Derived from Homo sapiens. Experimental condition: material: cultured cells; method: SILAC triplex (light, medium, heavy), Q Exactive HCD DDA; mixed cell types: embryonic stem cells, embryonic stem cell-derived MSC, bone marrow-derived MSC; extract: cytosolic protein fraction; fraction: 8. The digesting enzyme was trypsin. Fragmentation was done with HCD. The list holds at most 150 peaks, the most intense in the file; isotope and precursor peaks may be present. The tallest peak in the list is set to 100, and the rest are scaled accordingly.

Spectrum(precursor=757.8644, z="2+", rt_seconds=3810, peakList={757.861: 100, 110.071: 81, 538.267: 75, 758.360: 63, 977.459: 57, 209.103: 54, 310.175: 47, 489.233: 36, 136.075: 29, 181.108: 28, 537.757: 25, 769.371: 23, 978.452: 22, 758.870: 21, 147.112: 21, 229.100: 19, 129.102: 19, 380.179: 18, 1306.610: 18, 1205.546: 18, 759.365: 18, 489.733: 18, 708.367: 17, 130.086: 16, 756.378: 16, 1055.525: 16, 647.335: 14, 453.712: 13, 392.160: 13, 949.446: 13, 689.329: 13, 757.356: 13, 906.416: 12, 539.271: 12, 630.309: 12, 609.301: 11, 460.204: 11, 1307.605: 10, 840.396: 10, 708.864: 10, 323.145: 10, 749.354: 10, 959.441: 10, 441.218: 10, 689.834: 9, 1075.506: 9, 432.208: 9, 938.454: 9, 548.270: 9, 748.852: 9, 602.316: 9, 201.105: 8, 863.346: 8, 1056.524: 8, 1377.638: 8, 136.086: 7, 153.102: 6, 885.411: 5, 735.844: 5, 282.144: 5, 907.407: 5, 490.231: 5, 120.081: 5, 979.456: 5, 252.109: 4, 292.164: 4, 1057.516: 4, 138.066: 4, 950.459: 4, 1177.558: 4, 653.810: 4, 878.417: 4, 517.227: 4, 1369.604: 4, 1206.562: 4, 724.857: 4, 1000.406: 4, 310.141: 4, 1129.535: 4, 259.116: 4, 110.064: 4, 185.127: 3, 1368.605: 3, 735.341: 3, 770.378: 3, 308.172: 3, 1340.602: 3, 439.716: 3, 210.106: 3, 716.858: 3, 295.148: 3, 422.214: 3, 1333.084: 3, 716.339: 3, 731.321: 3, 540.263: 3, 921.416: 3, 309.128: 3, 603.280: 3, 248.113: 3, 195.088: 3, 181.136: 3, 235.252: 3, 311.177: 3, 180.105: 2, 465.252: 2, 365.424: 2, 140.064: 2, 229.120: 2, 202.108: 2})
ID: HAGGHGIEFAPMYK (confidence 0.99)
Modifications: none; Precursor error: +0.4 ppm; From protein: Discoidin domain-containing receptor 2 (DDR2, Q16832); Residues: 106-119; Species: Homo sapiens; Observed mass: 1513.714 Da; Order taken from the database: none
Matched peaks: 147.112 (y1+); 310.175 (y2+); 441.218 (y3+); 538.267 (y4+); 609.301 (y5+); 885.411 (y7+); 1055.525 (y9+); 1306.610 (y12+); 653.810 (y12++); 1377.638 (y13+); 689.329 (y13++); 209.103 (b2+); 323.145 (b4+); 460.204 (b5+); 517.227 (b6+); 630.309 (b7+); 380.179 (b8++); 906.416 (b9+); 453.712 (b9++); 977.459 (b10+); 489.233 (b10++); 537.757 (b11++); 1205.546 (b12+); 603.280 (b12++); 1368.605 (b13+); 129.102 (y1-H2O+); 130.086 (y1-NH3+); 292.164 (y2-H2O+); 248.113 (b3-H2O+); 959.441 (b10-H2O+); 181.108 (a2+); 295.148 (a4+); 432.208 (a5+); 602.316 (a7+); 878.417 (a9+); 1177.558 (a12+); 748.852 (precursor-H2O++); 749.354 (precursor-NH3++); 757.861 (precursor++); 195.088 (internal GH); 201.105 (internal PM-CO); 229.100 (internal PM); 252.109 (internal GGH); 308.172 (internal HGI); 309.128 (internal GGHG); 392.160 (internal PMY); 110.071 (imm H); 120.081 (imm F); 136.075 (imm Y); 202.108 (internal PM-CO 13C); 210.106 (b2+ 13C); 311.177 (y2+ 13C); 489.733 (b10++ 13C); 490.231 (b10++ 13C2); 539.271 (y4+ 13C); 689.834 (y13++ 13C); 758.360 (precursor++ 13C); 1056.524 (y9+ 13C); 1307.605 (y12+ 13C); 1369.604 (b13+ 13C)